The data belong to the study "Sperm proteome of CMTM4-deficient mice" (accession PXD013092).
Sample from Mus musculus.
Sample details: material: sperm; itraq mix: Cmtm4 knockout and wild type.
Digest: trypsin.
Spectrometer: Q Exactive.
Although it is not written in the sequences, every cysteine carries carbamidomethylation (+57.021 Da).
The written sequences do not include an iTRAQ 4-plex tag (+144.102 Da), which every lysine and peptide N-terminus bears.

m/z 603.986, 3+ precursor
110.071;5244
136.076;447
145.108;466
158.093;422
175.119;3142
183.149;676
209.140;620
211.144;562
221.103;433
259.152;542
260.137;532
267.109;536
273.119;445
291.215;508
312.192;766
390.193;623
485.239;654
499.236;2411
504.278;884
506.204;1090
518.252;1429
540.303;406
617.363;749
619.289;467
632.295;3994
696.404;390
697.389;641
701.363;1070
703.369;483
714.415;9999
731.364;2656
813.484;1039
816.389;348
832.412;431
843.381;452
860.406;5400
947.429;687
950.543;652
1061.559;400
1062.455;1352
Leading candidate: NMQNVEHVPLTLDR, near certain
Modified residues: only the fixed ones; Molecular formula: C74[13C]3H128N23[15N]O24S; Theoretical neutral mass: 1808.9325 Da; Intensity explained: 84%; Cleavages seen: 11 of 13; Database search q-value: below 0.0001; Measured neutral mass: 1808.936 Da
Ion assignments: 175.119 is y1+, 504.278 is y4+, 617.363 is y5+, 714.415 is y6+, 813.484 is y7+, 950.543 is y8+, 259.152 is b1+, 390.193 is b2+, 518.252 is b3+, 632.295 is b4+, 731.364 is b5+, 860.406 is b6+, 499.236 is b7++, 158.093 is y1-NH3+, 273.119 is y2-NH3+, 696.404 is y6-H2O+, 697.389 is y6-NH3+, 843.381 is b6-NH3+, 703.369 is a5+, 832.412 is a6+, 183.149 is int PL-CO, 211.144 is int PL, 267.109 is int EH, 312.192 is int PLT, 540.303 is int PLTLD, 110.071 is imm H, 145.108 is cleaved tag